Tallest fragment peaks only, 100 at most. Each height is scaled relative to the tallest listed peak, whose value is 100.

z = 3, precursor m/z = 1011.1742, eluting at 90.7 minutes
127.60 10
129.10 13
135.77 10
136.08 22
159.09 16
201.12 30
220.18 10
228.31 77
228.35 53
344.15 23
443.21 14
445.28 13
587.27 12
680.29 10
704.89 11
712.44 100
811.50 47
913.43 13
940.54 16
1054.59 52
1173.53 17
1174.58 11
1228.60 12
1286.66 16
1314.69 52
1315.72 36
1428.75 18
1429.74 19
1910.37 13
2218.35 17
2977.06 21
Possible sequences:
#1 DIDVFNKPEDLAVM[Oxidation]NPYNEVPVLVER, probability 90%
Modifications: oxidation on M14; Matched intensity: 53%; Backbone bonds with an ion: 9 of 25; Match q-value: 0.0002; Protein match: Stringent starvation protein A (sspA, A0AAX2J0L6); Species: Kingella kingae; Observed mass: 3030.501 Da; Order not shown by the fragments: D1-D3, F5-D10, L11-M14, P16-Y17, P21-R26
Matched peaks: Imm-Y 136.08 | a2 201.12 | b3 344.15 | b4 443.21 | b10 2+ 587.27 | y6 712.44 | y7 811.50 | y8 940.54 | y9 1054.59 | b10 1173.53 | y22-NH3 2+ 1286.66 | y11 1314.69 | y12 1428.75

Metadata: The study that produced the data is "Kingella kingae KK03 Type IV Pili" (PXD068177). The sample was prepared from Kingella kingae PYKK081. For digestion, trypsin was used. These spectra were measured on Orbitrap Exploris 480.